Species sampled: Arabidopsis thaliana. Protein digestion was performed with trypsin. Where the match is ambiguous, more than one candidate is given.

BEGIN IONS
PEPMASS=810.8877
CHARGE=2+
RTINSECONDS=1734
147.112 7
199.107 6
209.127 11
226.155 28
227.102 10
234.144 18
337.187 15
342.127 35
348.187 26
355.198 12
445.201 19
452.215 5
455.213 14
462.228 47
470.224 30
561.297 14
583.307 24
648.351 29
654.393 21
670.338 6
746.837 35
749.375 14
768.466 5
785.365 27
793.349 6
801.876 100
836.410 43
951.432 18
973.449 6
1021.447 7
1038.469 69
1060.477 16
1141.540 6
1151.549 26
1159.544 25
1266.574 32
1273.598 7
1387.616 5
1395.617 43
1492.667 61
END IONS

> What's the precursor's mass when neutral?
Taking the proton mass 1.00728 off the m/z and then multiplying by 2 gives 1619.761 Da.

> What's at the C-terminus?
K, that is, lysine.

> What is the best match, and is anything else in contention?
KPEDISDSTSVNNSK, probability 99%

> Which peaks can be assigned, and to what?
* 147.112 = y1+
* 199.107 = int PE-CO
* 209.127 = b2-NH3+
* 226.155 = b2+
* 227.102 = int PE
* 234.144 = y2+
* 337.187 = b3-H2O+
* 342.127 = int PED
* 348.187 = y3+
* 355.198 = b3+
* 445.201 = y4-NH3+
* 452.215 = b4-H2O+
* 455.213 = int PEDI
* 462.228 = y4+
* 470.224 = b4+
* 561.297 = y5+
* 583.307 = b5+
* 670.338 = b6+
* 746.837 = y14++
* 749.375 = y7+
* 785.365 = b7+
* 801.876 = parent-H2O++
* 836.410 = y8+
* 951.432 = y9+
* 973.449 = b9+
* 1021.447 = y10-NH3+
* 1038.469 = y10+
* 1060.477 = b10+
* 1141.540 = b11-H2O+
* 1151.549 = y11+
* 1159.544 = b11+
* 1266.574 = y12+
* 1273.598 = b12+
* 1387.616 = b13+
* 1395.617 = y13+
* 1492.667 = y14+

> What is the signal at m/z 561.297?
Peak at m/z 561.297, assigned y5+: the last 5 residues (VNNSK), charge 1+.

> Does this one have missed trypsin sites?
No.

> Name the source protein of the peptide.
(thale cress) hypothetical protein (At5g12120, A0A178U7T2), residues 265 to 279 (not unique: other genes encoding it, 1).